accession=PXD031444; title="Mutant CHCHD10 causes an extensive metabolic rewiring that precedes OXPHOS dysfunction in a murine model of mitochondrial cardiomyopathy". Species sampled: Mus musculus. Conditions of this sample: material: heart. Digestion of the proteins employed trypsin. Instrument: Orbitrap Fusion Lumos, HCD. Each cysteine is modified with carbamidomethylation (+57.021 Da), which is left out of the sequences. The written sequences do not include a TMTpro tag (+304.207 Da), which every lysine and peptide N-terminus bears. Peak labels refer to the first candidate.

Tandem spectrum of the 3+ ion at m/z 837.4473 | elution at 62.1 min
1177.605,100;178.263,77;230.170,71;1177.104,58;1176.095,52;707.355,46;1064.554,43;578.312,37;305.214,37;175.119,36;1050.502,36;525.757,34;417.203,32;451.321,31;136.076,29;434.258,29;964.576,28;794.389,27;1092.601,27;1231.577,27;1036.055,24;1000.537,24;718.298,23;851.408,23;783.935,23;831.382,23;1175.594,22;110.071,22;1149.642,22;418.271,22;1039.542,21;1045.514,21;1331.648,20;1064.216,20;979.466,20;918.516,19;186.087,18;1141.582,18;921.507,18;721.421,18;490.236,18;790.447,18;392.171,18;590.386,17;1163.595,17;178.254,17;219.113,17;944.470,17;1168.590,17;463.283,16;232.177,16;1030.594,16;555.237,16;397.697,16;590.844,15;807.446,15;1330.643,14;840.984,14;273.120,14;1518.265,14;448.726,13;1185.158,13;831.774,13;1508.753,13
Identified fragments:
- y1 +R, 175.119
- y3 +GC, 392.171
- y4 +Y, 555.237
- y5 +Y, 718.298
- y6 +L, 831.382
- y7 +L, 944.470
- y8 +T, 1045.514
- y10 +GE, 1231.577
- y11 +V, 1330.643
- b1 +E, 434.258
- b5 2+, 590.844
- b9 2+, 783.935
- parent-NH3 3+, 831.774
- immonium Y, 136.076
- cleaved tag, 305.214
- y11 iso1, 1331.648
Leading candidate: EQGKEVGETLLYYGCR (high, 99%)
Modifications: only the fixed ones
Theoretical neutral mass: 2509.3132 Da
Precursor error: +2.7 ppm
Backbone bonds with an ion: 10 of 15
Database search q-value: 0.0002
Source protein: NADPH--cytochrome P450 reductase (Por, P37040)
Protein positions: 552-567
Precursor neutral mass: 2509.320 Da
Order not fixed by the main ion series: Q2-E5, G7-E8, G14-C15